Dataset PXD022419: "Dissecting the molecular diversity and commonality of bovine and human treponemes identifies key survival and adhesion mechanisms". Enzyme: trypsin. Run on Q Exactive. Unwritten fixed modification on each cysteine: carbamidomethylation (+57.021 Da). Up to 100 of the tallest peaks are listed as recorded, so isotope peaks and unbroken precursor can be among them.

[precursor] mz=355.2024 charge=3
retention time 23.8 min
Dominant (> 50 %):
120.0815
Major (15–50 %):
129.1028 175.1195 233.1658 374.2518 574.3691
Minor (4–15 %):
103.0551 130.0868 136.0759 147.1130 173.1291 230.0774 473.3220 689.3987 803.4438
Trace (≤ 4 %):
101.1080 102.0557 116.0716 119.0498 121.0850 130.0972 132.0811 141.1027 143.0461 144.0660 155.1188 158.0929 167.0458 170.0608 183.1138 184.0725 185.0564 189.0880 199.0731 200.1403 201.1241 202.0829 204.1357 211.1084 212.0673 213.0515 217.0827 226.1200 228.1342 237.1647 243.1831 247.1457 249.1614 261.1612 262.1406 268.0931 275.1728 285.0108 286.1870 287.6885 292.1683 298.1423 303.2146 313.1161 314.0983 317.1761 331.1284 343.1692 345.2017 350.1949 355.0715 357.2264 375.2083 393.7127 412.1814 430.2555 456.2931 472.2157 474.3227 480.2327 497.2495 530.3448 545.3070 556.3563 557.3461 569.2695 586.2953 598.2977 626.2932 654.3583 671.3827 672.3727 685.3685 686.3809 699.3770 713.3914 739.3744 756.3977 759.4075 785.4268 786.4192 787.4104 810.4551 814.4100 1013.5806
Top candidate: FINDTVAKR (99%)
Molecular formula: C47H78N14O14
Theoretical neutral mass: 1062.5822 Da
Precursor mass error: +3.0 ppm
Backbone bonds with an ion: 7 of 8
From protein: Diaminopropionate ammonia-lyase (ygeX, A0A0B7GRS5)
Residues the ladder does not order: F1-I2
Labelled peaks:
101.1080	K immonium
120.0815	F immonium
121.0850	F immonium isotope
158.0929	y1-NH3
173.1291	int(TV-CO)
175.1195	y1
183.1138	int(TV-H2O)
189.0880	int(DT-CO)
199.0731	int(DT-H2O)
200.1403	int(AK)
201.1241	int(TV)
202.0829	int(ND-CO)
217.0827	int(DT)
228.1342	int(IN)
230.0774	int(ND)
233.1658	a2
237.1647	y4++
261.1612	b2
286.1870	y2-NH3
287.6885	y5++
303.2146	y2
313.1161	int(NDT-H2O)
331.1284	int(NDT)
345.2017	y6++
357.2264	y3-NH3
374.2518	y3
375.2083	b3
393.7127	y7-NH3++
456.2931	y4-NH3
473.3220	y4
474.3227	y4 isotope
556.3563	y5-H2O
557.3461	y5-NH3
574.3691	y5
671.3827	y6-H2O
672.3727	y6-NH3
689.3987	y6
785.4268	y7-H2O
786.4192	y7-NH3
803.4438	y7